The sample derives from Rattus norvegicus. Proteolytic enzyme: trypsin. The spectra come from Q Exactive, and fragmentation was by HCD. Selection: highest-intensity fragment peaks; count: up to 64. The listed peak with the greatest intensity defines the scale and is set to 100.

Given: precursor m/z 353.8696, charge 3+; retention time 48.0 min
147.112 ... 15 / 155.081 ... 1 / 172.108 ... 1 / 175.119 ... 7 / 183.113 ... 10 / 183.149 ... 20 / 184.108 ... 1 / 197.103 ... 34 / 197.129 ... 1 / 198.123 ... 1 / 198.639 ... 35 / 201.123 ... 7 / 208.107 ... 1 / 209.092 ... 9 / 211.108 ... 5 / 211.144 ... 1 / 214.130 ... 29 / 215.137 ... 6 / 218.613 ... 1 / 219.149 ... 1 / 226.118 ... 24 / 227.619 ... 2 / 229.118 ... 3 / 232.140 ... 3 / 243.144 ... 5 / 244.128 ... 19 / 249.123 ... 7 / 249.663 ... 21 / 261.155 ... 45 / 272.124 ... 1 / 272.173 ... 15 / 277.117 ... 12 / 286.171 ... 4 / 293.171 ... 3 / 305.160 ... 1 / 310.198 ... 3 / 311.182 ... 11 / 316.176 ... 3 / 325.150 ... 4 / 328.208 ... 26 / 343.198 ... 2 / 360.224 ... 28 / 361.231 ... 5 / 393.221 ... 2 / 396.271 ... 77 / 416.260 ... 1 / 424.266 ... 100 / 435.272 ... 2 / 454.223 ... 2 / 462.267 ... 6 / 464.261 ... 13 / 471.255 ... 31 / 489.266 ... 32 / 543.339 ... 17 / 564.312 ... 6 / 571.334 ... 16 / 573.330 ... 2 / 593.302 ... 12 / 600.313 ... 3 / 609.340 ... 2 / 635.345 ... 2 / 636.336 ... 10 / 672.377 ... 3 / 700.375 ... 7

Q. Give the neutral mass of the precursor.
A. First m/z − 1.00728, then × 3: 1058.587 Da.

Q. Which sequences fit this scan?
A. GRPIFEVNK
Estimated confidence: 99%

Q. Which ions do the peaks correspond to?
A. {"147.112": "y1", "183.149": "int PI-CO", "197.103": "b2-NH3", "201.123": "int EV-CO", "211.108": "int EV-H2O", "211.144": "int PI", "214.130": "b2", "229.118": "int EV", "243.144": "y2-H2O", "244.128": "y2-NH3", "249.123": "int FE-CO", "261.155": "y2", "277.117": "int FE", "286.171": "b5^2", "293.171": "b3-H2O", "311.182": "b3", "343.198": "y3-NH3", "360.224": "y3", "396.271": "a4", "424.266": "b4", "471.255": "y4-H2O", "489.266": "y4", "543.339": "a5", "571.334": "b5", "636.336": "y5", "672.377": "a6", "700.375": "b6"}